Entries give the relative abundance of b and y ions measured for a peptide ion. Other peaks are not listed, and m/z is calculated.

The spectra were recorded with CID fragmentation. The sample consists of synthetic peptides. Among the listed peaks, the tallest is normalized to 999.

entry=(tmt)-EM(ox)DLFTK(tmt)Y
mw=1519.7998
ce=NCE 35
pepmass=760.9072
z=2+
- 359.21 | 83 b(1)+
- 539.34 | 166 y(2)+
- 621.28 | 500 b(3)+
- 640.39 | 166 y(3)+
- 670.37 | 999 b(7)++
- 734.36 | 83 b(4)+
- 787.46 | 83 y(4)+
- 900.54 | 666 y(5)+

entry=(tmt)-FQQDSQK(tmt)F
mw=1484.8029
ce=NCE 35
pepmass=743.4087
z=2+
- 377.24 | 270 b(1)+
- 491.26 | 30 y(6)++
- 505.30 | 270 b(2)+
- 523.34 | 270 y(2)+
- 555.29 | 100 y(7)++
- 633.36 | 220 b(3)+
- 651.40 | 210 y(3)+
- 660.87 | 999 b(7)++
- 738.43 | 529 y(4)+
- 748.38 | 210 b(4)+
- 835.41 | 100 b(5)+
- 853.46 | 130 y(5)+
- 963.47 | 80 b(6)+
- 981.52 | 120 y(6)+
- 1109.58 | 80 y(7)+

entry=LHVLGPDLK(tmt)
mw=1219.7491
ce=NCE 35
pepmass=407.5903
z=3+
- 245.18 | 250 y(2)++
- 251.15 | 20 b(2)+
- 309.19 | 60 b(6)++
- 350.22 | 60 b(3)+
- 351.22 | 120 y(4)++
- 366.71 | 280 b(7)++
- 376.28 | 999 y(1)+
- 379.73 | 120 y(5)++
- 423.25 | 819 b(8)++
- 436.28 | 30 y(6)++
- 463.30 | 230 b(4)+
- 485.81 | 20 y(7)++
- 489.36 | 150 y(2)+
- 520.32 | 150 b(5)+
- 604.39 | 60 y(3)+
- 732.40 | 250 b(7)+

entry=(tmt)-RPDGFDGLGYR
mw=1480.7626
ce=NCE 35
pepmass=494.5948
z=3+
- 175.12 | 50 y(1)+
- 193.64 | 20 b(1)++
- 299.68 | 999 b(3)++
- 328.19 | 40 b(4)++
- 338.18 | 10 y(2)+
- 386.27 | 20 b(1)+
- 395.20 | 110 y(3)+
- 401.72 | 20 b(5)++
- 459.24 | 869 b(6)++
- 483.32 | 20 b(2)+
- 487.75 | 50 b(7)++
- 508.29 | 30 y(4)+
- 544.29 | 90 b(8)++
- 548.76 | 20 y(10)++
- 565.31 | 579 y(5)+
- 572.80 | 290 b(9)++
- 598.35 | 20 b(3)+
- 654.33 | 170 b(10)++
- 655.37 | 20 b(4)+
- 680.34 | 80 y(6)+
- 827.40 | 20 y(7)+
- 884.43 | 320 y(8)+
- 1096.51 | 10 y(10)+
- 1144.59 | 20 b(9)+

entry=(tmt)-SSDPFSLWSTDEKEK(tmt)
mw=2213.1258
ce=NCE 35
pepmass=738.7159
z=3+
- 317.20 | 90 b(1)+
- 376.28 | 320 y(1)+
- 404.23 | 40 b(2)+
- 439.25 | 50 y(5)++
- 489.77 | 130 y(6)++
- 505.32 | 310 y(2)+
- 519.26 | 949 b(3)+
- 533.28 | 250 y(7)++
- 616.31 | 140 b(4)+
- 626.32 | 300 y(8)++
- 633.41 | 230 y(3)+
- 682.87 | 130 y(9)++
- 762.46 | 210 y(4)+
- 763.38 | 230 b(5)+
- 799.92 | 20 y(11)++
- 848.44 | 999 y(12)++
- 850.41 | 290 b(6)+
- 855.41 | 20 b(13)++
- 877.48 | 260 y(5)+
- 905.96 | 10 y(13)++
- 919.94 | 130 b(14)++
- 949.47 | 50 y(14)++
- 963.50 | 609 b(7)+
- 978.53 | 260 y(6)+
- 1065.56 | 460 y(7)+
- 1149.58 | 140 b(8)+
- 1236.61 | 50 b(9)+
- 1251.64 | 130 y(8)+
- 1364.73 | 10 y(9)+
- 1452.68 | 70 b(11)+
- 1581.73 | 30 b(12)+

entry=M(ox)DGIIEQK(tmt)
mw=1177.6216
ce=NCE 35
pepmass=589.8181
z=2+
- 263.07 | 130 b(2)+
- 320.09 | 140 b(3)+
- 373.73 | 20 y(4)++
- 376.28 | 290 y(1)+
- 433.18 | 380 b(4)+
- 458.79 | 20 y(6)++
- 504.33 | 380 y(2)+
- 516.30 | 20 y(7)++
- 546.26 | 250 b(5)+
- 633.38 | 839 y(3)+
- 675.30 | 120 b(6)+
- 746.46 | 999 y(4)+
- 803.36 | 70 b(7)+
- 859.55 | 60 y(5)+
- 916.57 | 60 y(6)+

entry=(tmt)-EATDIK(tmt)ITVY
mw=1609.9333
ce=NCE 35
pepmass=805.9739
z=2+
- 359.21 | 100 b(1)+
- 430.25 | 90 b(2)+
- 531.30 | 40 b(3)+
- 558.84 | 480 b(6)++
- 615.38 | 509 b(7)++
- 626.87 | 20 y(9)++
- 646.32 | 629 b(4)+
- 665.90 | 719 b(8)++
- 715.44 | 999 b(9)++
- 759.41 | 80 b(5)+
- 852.54 | 100 y(5)+
- 965.62 | 430 y(6)+
- 1080.65 | 60 y(7)+
- 1116.67 | 30 b(6)+
- 1181.70 | 90 y(8)+
- 1229.75 | 20 b(7)+
- 1252.73 | 110 y(9)+

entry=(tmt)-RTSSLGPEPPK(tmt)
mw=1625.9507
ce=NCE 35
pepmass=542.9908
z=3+
- 237.17 | 20 y(2)++
- 285.69 | 170 y(3)++
- 331.20 | 10 b(4)++
- 376.28 | 120 y(1)+
- 386.27 | 20 b(1)+
- 387.74 | 10 b(5)++
- 398.74 | 10 y(5)++
- 416.25 | 40 b(6)++
- 427.25 | 10 y(6)++
- 464.77 | 50 b(7)++
- 473.33 | 150 y(2)+
- 527.31 | 999 y(8)++
- 529.30 | 749 b(8)++
- 570.38 | 250 y(3)+
- 570.83 | 90 y(9)++
- 577.82 | 90 b(9)++
- 699.42 | 10 y(4)+
- 774.47 | 20 b(5)+
- 831.49 | 30 b(6)+
- 1057.58 | 60 b(8)+

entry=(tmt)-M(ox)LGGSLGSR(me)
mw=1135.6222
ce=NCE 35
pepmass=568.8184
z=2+
- 189.13 | 340 y(1)+
- 276.17 | 40 y(2)+
- 333.19 | 60 y(3)+
- 377.21 | 519 b(1)+
- 380.72 | 20 y(8)++
- 446.27 | 100 y(4)+
- 490.29 | 310 b(2)+
- 533.30 | 240 y(5)+
- 547.31 | 999 b(3)+
- 590.33 | 140 y(6)+
- 604.33 | 70 b(4)+
- 647.35 | 599 y(7)+
- 691.36 | 100 b(5)+
- 760.43 | 809 y(8)+
- 804.45 | 200 b(6)+
- 861.47 | 170 b(7)+
- 948.50 | 450 b(8)+